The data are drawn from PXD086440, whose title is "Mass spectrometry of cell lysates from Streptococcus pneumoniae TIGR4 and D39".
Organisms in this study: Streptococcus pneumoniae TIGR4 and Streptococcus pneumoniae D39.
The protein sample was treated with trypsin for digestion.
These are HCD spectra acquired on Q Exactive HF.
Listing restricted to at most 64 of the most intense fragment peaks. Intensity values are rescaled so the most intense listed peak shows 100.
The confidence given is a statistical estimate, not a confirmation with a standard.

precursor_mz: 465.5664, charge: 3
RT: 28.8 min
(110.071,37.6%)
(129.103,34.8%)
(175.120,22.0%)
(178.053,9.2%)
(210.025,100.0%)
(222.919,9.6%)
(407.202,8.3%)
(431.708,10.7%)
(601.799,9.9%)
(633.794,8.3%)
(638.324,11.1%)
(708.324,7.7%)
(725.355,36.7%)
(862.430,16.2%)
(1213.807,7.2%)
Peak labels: immonium H 110.071; y6 725.355; y1 175.120; y7 862.430; y5 638.324; y7^2+ 431.708; y11-CH4SO^2+ 601.799; y11^2+ 633.794; y6-NH3 708.324
ID: KASM[+15.9949]VHSGDYKR
Posterior probability: 90%
PTMs: oxidation on M4 | Monoisotopic mass: 1393.6772 Da | Mass error: +0.1 ppm | Intensity explained: 49% | Protein match: Large ribosomal subunit protein bL35 (rpmI, Q04KW8) | Protein positions: 46-57